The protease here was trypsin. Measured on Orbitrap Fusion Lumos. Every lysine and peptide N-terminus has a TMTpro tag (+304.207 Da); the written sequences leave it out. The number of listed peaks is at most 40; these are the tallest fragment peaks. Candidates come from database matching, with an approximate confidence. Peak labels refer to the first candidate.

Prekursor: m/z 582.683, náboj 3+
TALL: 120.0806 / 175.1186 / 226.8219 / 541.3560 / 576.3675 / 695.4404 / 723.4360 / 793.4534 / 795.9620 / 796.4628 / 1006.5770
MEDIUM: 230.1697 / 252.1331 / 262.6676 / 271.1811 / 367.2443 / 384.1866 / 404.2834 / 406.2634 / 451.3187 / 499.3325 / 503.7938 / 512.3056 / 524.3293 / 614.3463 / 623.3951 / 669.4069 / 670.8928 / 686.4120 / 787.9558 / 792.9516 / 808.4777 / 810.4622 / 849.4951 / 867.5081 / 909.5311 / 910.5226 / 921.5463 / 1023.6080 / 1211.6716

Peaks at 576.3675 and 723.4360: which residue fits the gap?
A difference of 147.0685 is observed; it matches phenylalanine (F), residue mass 147.0684.

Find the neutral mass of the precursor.
The value is 1745.027 Da, the product of (m/z − 1.00728) and 3.

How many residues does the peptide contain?
Number of residues: 13.

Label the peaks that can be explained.
y1 175.1186; y4 541.3560; y4²⁺ 271.1811; y9 1023.6080; y9²⁺ 512.3056; y11²⁺ 614.3463; y12²⁺ 670.8928; b1 406.2634; b3 576.3675; b4 723.4360; y4-NH3 524.3293; y4-NH3²⁺ 262.6676; y5-NH3 623.3951; y7-NH3 808.4777; y8-NH3 909.5311; y9-NH3 1006.5770; y9-NH3²⁺ 503.7938; a4 695.4404; int PLR 367.2443; int PTAN 384.1866; immonium F 120.0806

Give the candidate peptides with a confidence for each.
1. TIGFPTANVPLRR | almost certain

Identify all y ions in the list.
y1, y4, y9, y11 and y12.

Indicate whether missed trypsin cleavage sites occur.
1 found, after R12.